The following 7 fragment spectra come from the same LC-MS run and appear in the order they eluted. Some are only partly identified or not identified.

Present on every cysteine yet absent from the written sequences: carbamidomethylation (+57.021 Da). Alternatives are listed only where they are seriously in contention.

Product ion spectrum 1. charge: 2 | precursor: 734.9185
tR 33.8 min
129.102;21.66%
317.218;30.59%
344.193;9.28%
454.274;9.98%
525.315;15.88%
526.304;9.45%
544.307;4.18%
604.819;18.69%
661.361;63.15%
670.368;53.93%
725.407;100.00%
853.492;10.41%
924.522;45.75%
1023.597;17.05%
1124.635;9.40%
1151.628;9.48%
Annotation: 317.218 y3, 454.274 y4, 525.315 y5, 725.407 y7, 853.492 y8, 924.522 y9, 1023.597 y10, 1124.635 y11, 670.368 y14++, 344.193 b4, 544.307 b6, 1151.628 b12, 604.819 b13++, 661.361 b14++, 129.102 y1-H2O, 526.304 b6-H2O
Peptide call: KGSATVAKAEAHGLK selected as M+1
Match confidence: fairly confident
Matched intensity: 100%

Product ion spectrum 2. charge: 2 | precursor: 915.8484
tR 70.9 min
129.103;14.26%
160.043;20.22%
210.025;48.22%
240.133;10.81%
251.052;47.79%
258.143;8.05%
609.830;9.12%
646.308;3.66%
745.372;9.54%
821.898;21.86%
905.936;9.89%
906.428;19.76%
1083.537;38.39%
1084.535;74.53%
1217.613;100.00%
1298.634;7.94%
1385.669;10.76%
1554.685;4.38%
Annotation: nothing assigned
Peptide call: unassigned

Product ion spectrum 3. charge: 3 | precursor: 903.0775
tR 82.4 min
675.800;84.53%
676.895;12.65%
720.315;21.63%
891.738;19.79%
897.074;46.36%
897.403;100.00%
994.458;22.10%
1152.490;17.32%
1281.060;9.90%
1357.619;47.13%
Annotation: 720.315 y6, 675.800 y11++, 994.458 b17++, 1281.060 b22++, 897.074 precursor-H2O+++, 897.403 precursor-NH3+++
Peptide call: QSGTLERNELNDERVMDSNDQEK
Match confidence: tentative

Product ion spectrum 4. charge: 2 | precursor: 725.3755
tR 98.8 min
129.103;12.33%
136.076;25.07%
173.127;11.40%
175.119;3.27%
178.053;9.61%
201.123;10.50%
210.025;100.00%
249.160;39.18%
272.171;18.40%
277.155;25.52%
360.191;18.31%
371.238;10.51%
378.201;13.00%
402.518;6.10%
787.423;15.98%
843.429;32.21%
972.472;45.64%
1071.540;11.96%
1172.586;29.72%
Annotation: 175.119 y1, 272.171 y2, 371.238 y3, 843.429 y8, 972.472 y9, 1071.540 y10, 1172.586 y11, 277.155 b2, 378.201 b3, 360.191 b3-H2O, 249.160 a2, 173.127 internal TV-CO, 201.123 internal TV, 136.076 immonium Y
Peptide call: IYTVEGTQADVPR selected as M+1
Match confidence: fairly confident
Matched intensity: 67%

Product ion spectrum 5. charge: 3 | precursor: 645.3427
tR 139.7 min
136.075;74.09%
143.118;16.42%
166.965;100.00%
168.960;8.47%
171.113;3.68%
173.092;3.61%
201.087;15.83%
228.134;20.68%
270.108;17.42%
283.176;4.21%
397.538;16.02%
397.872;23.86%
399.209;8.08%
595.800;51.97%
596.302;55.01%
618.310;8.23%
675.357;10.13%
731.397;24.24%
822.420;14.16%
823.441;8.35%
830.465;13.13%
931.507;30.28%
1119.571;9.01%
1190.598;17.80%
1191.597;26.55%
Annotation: nothing assigned
Peptide call: unassigned

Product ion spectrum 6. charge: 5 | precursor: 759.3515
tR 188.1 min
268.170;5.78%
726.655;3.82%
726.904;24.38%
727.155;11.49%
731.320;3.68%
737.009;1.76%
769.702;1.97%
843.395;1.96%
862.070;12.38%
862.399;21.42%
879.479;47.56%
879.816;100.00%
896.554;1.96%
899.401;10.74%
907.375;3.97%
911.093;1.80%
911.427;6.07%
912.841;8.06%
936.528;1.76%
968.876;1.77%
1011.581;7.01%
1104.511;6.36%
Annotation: 1104.511 y19++, 769.702 y20+++, 862.070 y23+++, 911.093 y24+++, 731.320 b7, 899.401 b9, 862.399 y23+++ M+1
Peptide call: VTVNSDDPAYFGGYVTENFHALHTHLGMTEDQAR
Match confidence: tentative

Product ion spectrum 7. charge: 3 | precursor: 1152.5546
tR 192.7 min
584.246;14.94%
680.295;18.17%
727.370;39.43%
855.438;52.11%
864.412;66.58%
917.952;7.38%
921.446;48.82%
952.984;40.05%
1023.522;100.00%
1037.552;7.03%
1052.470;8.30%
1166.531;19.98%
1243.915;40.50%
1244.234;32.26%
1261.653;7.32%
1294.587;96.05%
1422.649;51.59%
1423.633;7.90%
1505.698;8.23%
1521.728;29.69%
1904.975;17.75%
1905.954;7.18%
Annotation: 680.295 y6, 864.412 y8, 921.446 y9, 1052.470 y10, 1166.531 y11, 1294.587 y13, 1422.649 y14, 1521.728 y15, 727.370 b7, 855.438 b8, 1023.522 b10, 917.952 b17++, 1505.698 y29-NH3++, 584.246 internal PQGWD
Peptide call: RAEALADQPAPQGWDVEVVQGANMGALSDMTAR selected as M+1
Match confidence: tentative
Also possible: RAEALADQPAPEGWDVEVVQGANMGALSDMTAR, doubtful

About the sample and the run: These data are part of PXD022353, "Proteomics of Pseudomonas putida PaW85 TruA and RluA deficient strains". Organism(s): Pseudomonas putida KT2440. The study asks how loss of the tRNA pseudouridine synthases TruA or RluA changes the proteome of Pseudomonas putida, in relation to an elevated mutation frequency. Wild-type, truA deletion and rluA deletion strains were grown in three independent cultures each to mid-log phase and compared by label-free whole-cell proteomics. Experimental condition: strain: PaW85 (KT2440 isogenic); material: whole cells; genotype: wild type; medium: M9 glucose + casamino acids; time: mid-log phase. Proteins were cut into peptides with trypsin. Measurements were performed with LTQ Orbitrap XL as the instrument.